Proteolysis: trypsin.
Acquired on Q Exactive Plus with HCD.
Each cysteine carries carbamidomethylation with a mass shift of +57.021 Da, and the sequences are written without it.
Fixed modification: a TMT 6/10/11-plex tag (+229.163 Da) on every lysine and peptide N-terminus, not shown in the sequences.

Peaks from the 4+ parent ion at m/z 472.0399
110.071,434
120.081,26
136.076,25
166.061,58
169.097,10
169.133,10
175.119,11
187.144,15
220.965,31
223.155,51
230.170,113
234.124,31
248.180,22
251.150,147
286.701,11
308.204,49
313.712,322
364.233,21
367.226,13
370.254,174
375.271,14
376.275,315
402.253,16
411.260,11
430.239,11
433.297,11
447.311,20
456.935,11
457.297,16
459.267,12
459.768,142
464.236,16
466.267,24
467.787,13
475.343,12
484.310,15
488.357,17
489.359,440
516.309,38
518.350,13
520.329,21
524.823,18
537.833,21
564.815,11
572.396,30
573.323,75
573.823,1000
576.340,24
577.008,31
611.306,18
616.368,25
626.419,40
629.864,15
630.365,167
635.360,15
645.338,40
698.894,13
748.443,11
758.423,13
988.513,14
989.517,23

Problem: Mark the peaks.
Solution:
| m/z | ion |
|---|---|
| 110.071 | Imm-H |
| 223.155 | int IH-CO |
| 230.170 | intact tag |
| 251.150 | int IH |
| 313.712 | y3 2+ |
| 364.233 | int IHL |
| 370.254 | y4 2+ |
| 376.275 | y1 |
| 402.253 | b3 2+ |
| 459.768 | b4 2+ |
| 466.267 | b8 3+ |
| 467.787 | p-NH3 4+ |
| 484.310 | y6 2+ |
| 489.359 | y2 |
| 516.309 | b5 2+ |
| 564.815 | b6-H2O 2+ |
| 573.823 | b6 2+ |
| 626.419 | y3 |
| 630.365 | b7 2+ |
| 698.894 | b8 2+ |

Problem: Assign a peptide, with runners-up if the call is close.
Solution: SKEDLDIHLK
Confidence: 99%

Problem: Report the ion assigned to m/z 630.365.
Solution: You are looking at b7 2+ at m/z 630.365, which corresponds to the first 7 residues (SKEDLDI), charge 2+.

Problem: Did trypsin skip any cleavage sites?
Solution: 1, located after K2.

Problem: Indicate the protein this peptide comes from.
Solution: Antibiotic biosynthesis monooxygenase (E8L03_01055, A0ABX6NAH4), residues 189 to 198 (not unique: other genes encoding it, 1).

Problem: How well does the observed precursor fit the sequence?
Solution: We calculate m/z 472.0395, so the error is +0.8 ppm.